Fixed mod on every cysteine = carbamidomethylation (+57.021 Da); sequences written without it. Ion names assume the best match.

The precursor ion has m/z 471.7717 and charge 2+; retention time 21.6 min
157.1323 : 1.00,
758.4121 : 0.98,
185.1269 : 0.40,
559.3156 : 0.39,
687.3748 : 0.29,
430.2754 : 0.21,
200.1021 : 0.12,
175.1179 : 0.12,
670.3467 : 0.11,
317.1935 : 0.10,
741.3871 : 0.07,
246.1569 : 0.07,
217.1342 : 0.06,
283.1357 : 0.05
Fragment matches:
mz,ion
175.1179,y1
246.1569,y2
317.1935,y3
430.2754,y4
559.3156,y5
687.3748,y6
758.4121,y7
185.1269,b2
670.3467,y6-NH3
741.3871,y7-NH3
157.1323,a2
200.1021,internal-AQ
First choice: AIAQELAAR
Posterior probability: 99%
Modified residues: none | Monoisotopic mass: 941.5294 Da | Precursor mass error: -0.6 ppm | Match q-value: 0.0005 | Order not fixed by the main ion series: A1-I2

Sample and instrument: Enzymatic digestion was performed using trypsin. The peptide ions were fragmented by HCD; the mass spectrometer was Orbitrap Exploris 480.